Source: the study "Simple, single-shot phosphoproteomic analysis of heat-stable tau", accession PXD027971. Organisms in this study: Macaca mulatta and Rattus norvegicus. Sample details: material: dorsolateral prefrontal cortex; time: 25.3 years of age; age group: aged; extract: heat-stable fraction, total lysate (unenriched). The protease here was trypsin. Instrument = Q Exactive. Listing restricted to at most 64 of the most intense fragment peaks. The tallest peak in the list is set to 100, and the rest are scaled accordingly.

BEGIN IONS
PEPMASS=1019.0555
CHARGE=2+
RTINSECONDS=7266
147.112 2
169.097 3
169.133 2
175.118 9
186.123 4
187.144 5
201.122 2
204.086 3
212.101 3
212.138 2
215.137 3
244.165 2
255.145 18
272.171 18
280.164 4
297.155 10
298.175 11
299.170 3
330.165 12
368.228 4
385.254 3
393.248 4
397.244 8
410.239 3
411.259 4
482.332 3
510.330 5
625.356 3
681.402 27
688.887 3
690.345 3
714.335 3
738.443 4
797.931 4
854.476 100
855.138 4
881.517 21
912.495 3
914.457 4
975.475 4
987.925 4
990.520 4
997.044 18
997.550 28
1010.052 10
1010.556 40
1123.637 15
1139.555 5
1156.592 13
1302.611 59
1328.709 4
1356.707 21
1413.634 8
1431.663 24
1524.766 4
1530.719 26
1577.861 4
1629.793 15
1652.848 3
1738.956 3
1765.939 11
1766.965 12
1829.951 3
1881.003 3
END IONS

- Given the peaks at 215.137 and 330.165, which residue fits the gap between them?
  The step is 115.028; aspartate (D) has residue mass 115.027 and matches it.

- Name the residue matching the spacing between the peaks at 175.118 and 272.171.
  The separation is 97.053, consistent with proline (P) at residue mass 97.053.

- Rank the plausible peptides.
  1. TLDISNNRLESLPAQLPR - confident, 99%

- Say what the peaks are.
  854.476: y15 2+
1010.556: y9
681.402: y6
1356.707: b12
881.517: y8
255.145: y2-NH3
272.171: y2
1123.637: y10
1156.592: b10
330.165: b3
298.175: SLP internal
1765.939: b16
1010.052: parent-H2O 2+
297.155: PAQ internal
175.118: y1
187.144: a2
1139.555: b10-NH3
914.457: b8
1328.709: a12
368.228: y3-NH3
797.931: y14 2+
280.164: SLP-H2O internal
1652.848: b15
410.239: LPAQ internal
169.097: PA internal
215.137: b2
385.254: y3
688.887: y12-NH3 2+
201.122: IS internal

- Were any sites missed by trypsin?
  Cleavage did not occur after R8; the total is 1.

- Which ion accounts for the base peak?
  The ion y15 2+ gives the peak at m/z 854.476; it corresponds to the last 15 residues (ISNNRLESLPAQLPR), charge 2+.

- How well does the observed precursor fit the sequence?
  Calculated m/z: 1019.0580; error: -2.5 ppm.